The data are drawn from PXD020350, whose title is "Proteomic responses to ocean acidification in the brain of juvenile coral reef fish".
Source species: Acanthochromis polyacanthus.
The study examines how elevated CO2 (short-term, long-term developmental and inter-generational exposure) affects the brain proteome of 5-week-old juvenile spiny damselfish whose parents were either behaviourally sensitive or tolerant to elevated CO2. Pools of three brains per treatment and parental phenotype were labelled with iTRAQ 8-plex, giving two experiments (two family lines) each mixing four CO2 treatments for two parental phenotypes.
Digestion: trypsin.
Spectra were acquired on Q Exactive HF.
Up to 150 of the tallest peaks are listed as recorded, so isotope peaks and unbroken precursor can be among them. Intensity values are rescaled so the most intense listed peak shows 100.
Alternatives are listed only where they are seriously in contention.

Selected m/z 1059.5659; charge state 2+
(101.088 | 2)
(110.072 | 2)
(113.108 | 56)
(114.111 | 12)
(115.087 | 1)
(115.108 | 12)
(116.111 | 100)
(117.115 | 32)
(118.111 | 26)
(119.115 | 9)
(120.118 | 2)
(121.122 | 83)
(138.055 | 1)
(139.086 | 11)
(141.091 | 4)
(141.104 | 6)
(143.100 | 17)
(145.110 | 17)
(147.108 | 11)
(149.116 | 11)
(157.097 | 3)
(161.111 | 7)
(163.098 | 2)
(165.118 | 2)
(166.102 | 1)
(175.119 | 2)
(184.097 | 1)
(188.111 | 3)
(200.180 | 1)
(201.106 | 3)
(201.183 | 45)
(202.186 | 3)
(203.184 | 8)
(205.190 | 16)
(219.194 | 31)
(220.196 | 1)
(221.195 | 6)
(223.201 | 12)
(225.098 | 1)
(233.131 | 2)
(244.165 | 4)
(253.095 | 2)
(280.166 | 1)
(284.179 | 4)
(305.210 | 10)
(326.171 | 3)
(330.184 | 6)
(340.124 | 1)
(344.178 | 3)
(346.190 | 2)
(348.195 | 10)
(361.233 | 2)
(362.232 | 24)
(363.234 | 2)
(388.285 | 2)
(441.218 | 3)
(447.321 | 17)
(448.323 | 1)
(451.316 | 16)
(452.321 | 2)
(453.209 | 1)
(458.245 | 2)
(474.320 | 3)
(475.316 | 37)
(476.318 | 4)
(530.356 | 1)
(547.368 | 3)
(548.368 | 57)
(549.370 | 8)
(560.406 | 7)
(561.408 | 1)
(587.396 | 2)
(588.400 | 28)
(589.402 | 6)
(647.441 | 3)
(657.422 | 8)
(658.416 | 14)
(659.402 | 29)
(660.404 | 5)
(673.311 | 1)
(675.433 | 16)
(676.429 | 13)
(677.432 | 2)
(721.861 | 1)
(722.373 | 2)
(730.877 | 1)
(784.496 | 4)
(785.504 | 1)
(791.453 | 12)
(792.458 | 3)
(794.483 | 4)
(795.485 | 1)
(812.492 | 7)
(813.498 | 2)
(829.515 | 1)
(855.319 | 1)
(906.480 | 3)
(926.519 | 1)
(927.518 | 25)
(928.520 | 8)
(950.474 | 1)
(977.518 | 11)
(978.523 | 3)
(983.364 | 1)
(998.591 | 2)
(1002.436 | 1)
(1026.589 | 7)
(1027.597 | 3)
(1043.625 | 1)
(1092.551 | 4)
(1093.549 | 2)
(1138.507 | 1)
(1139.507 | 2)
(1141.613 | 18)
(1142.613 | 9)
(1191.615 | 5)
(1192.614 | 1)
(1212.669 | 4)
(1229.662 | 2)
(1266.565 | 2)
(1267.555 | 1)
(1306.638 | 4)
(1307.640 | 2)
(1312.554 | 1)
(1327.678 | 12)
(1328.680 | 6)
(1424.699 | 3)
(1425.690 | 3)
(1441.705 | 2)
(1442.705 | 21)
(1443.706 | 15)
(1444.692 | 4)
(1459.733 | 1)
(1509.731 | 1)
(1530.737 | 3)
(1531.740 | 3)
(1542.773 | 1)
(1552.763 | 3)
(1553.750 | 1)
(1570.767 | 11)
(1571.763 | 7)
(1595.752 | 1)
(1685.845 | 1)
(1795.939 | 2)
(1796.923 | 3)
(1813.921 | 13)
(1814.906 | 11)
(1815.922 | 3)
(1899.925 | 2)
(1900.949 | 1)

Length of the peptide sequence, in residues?
14 residues in total.

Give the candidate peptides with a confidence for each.
(itraq8)-GLLSHDVDADDQPK(itraq8)
Probability: 0.99

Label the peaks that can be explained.
110.072 is immonium H; 113.108 is tag reporter; 114.111 is tag reporter; 115.108 is tag reporter; 116.111 is tag reporter; 117.115 is tag reporter; 118.111 is tag reporter; 119.115 is tag reporter; 120.118 is tag reporter; 121.122 is tag reporter; 225.098 is int. SH; 253.095 is int. HD; 305.210 is intact tag; 340.124 is int. SHD; 362.232 is b1; 363.234 is b1 isotope; 447.321 is a2; 448.323 is a2 isotope; 451.316 is y1; 452.321 is y1 isotope; 453.209 is int. LSHD; 475.316 is b2; 476.318 is b2 isotope; 530.356 is y2-H2O; 548.368 is y2; 549.370 is y2 isotope; 560.406 is a3; 561.408 is a3 isotope; 588.400 is b3; 589.402 is b3 isotope; 647.441 is a4; 657.422 is b4-H2O; 658.416 is y3-H2O; 659.402 is y3-NH3; 660.404 is y3-NH3 isotope; 675.433 is b4; 721.861 is b11(2+); 784.496 is a5; 785.504 is a5 isotope; 791.453 is y4; 792.458 is y4 isotope; 794.483 is b5-H2O; 795.485 is b5-H2O isotope; 812.492 is b5; 813.498 is b5 isotope; 906.480 is y5; 927.518 is b6; 928.520 is b6 isotope; 977.518 is y6; 978.523 is y6 isotope; 998.591 is a7; 1026.589 is b7; 1027.597 is b7 isotope; 1092.551 is y7; 1093.549 is y7 isotope; 1141.613 is b8; 1142.613 is b8 isotope; 1191.615 is y8; 1192.614 is y8 isotope; 1306.638 is y9; 1307.640 is y9 isotope; 1327.678 is b10; 1328.680 is b10 isotope; 1424.699 is b11-H2O; 1425.690 is b11-H2O isotope; 1442.705 is b11; 1443.706 is b11 isotope; 1530.737 is y11; 1531.740 is y11 isotope; 1542.773 is a12; 1552.763 is b12-H2O; 1570.767 is b12; 1571.763 is b12 isotope

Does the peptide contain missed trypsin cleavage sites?
None present.